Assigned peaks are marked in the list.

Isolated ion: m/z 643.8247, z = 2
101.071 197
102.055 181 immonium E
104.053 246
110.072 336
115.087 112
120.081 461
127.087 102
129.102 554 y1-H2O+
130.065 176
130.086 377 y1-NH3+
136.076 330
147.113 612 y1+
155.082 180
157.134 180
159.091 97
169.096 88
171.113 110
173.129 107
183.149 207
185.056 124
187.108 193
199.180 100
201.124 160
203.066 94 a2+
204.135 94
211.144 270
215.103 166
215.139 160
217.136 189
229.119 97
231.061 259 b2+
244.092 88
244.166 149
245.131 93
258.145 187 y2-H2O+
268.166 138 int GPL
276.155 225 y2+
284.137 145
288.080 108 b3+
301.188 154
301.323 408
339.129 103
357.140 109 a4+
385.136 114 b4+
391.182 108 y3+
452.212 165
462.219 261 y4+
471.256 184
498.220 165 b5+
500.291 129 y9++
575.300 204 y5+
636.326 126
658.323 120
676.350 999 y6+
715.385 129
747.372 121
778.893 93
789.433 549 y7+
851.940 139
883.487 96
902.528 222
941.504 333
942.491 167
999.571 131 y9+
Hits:
1. DN(deam)GPLITLADEK: 98%
Chemical formula: C55H91N13O22
Calculated mass: 1285.6402 Da
Error: -4.1 ppm
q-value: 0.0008
Species: Mus musculus
Order not shown by the fragments: D1-N2

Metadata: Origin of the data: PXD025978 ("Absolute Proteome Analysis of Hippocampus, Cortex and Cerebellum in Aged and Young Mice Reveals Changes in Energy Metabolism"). In terms of species, the sample is from Mus musculus. Recorded for this sample: strain: C57BL/10J; extract: SDS lysate, MED FASP LysC and trypsin digest. Digestion: trypsin. Fragment spectra were generated by HCD and measured on Q Exactive HF.